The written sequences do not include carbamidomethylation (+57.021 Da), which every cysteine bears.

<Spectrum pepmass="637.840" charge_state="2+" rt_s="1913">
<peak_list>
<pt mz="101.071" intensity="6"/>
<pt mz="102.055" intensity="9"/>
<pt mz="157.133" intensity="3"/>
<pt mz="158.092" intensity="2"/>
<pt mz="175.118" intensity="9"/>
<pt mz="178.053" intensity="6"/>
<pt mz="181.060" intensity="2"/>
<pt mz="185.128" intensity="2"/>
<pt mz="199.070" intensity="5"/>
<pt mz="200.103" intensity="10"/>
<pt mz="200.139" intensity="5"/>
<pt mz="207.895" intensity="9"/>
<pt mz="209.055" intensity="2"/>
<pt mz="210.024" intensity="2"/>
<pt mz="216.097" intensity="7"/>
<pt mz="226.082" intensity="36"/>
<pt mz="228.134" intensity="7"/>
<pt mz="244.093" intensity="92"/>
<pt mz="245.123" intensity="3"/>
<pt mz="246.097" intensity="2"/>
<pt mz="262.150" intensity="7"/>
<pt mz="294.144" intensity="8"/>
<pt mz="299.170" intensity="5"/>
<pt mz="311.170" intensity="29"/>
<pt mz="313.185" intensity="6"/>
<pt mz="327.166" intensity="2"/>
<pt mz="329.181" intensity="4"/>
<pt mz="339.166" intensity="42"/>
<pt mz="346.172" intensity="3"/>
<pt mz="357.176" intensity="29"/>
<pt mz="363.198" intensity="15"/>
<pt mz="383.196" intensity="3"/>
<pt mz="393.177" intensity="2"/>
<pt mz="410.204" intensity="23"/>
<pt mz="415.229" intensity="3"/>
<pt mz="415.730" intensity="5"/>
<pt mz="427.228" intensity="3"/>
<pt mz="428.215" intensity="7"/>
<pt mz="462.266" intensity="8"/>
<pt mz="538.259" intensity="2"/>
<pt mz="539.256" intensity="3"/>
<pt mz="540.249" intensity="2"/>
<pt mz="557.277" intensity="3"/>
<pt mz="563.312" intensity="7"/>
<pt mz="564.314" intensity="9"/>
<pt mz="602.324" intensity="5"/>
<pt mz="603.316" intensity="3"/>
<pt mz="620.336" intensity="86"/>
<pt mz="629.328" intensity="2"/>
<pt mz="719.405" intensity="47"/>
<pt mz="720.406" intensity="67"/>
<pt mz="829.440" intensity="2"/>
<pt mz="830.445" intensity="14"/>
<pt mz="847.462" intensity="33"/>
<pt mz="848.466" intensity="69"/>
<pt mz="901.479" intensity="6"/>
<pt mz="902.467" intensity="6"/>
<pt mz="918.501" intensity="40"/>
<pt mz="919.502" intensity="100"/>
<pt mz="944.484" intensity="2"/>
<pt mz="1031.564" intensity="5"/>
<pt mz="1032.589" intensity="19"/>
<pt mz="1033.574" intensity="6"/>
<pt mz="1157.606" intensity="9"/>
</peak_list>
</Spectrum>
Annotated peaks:
mz,ion
244.093,b2+
620.336,y6+
719.405,y7+
339.166,b3-H2O+
918.501,y9+
226.082,b2-H2O+
847.462,y8+
357.176,b3+
410.204,b4-H2O+
363.198,y3+
200.103,int(AQ)
102.055,a1+
175.118,y1+
564.314,y11-H2O++
462.266,y4+
563.312,y5+
428.215,b4+
262.150,y2+
216.097,a2+
228.134,int(NI)
901.479,y9-NH3+
101.071,immonium Q
313.185,int(IAQ)
200.139,int(NI-CO)
602.324,y6-H2O+
299.170,int(NIA)
329.181,a3+
415.229,y8-H2O++
157.133,int(IA-CO)
427.228,int(NIAQ)
346.172,y3-NH3+
245.123,y2-NH3+
538.259,b5-H2O+
185.128,int(IA)
629.328,p-NH3++
158.092,y1-NH3+
Leading candidate: ENIAQVGTVTSR
Posterior probability: 0.99
Close rivals: nothing close
Modified residues: none; Protein match: Chaperonin GroEL (groEL, A0A9R0U687); Location: 141-152; Protein's organism: Amycolatopsis mediterranei; Measured neutral mass: 1273.665 Da

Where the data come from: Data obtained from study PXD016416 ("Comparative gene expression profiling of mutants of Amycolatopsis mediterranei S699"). organism=Amycolatopsis mediterranei S699. The sample: material: cells. The proteins were cleaved with trypsin. Mass spectrometer: Q Exactive.